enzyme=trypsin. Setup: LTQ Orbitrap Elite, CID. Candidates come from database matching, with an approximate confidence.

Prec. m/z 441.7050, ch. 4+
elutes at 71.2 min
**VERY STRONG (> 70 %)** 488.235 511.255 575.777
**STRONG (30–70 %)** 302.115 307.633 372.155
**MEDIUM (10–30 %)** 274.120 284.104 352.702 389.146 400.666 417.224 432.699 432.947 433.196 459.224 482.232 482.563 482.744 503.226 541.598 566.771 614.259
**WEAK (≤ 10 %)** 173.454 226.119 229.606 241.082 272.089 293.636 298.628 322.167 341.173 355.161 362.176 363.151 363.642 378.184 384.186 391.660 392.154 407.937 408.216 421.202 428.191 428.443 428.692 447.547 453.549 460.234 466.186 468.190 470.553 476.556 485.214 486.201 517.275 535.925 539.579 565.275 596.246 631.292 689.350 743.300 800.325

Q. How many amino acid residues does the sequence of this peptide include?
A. Residue count: 15.

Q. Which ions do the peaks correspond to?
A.
mz,ion
226.119,internal PQ
274.120,a2+
284.104,b2-H2O+
302.115,b2+
322.167,y8+++
341.173,y9+++
352.702,y6++
355.161,internal PQE
384.186,y10+++
389.146,b3+
408.216,y7-H2O++
417.224,y7++
459.224,y12+++
468.190,b4-H2O+
482.744,y8++
486.201,b4+
488.235,y13+++
511.255,y9++
566.771,y10-H2O++
575.777,y10++
596.246,b5-H2O+
614.259,b5+
631.292,y11-NH3++
743.300,b6+
800.325,b7+

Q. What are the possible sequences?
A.
1) DWSPQEGMEGHVVHR | 0.99

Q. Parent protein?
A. Pecanex-like protein 1 (Pcnx1, Q9QYC1), residues 2288 to 2302.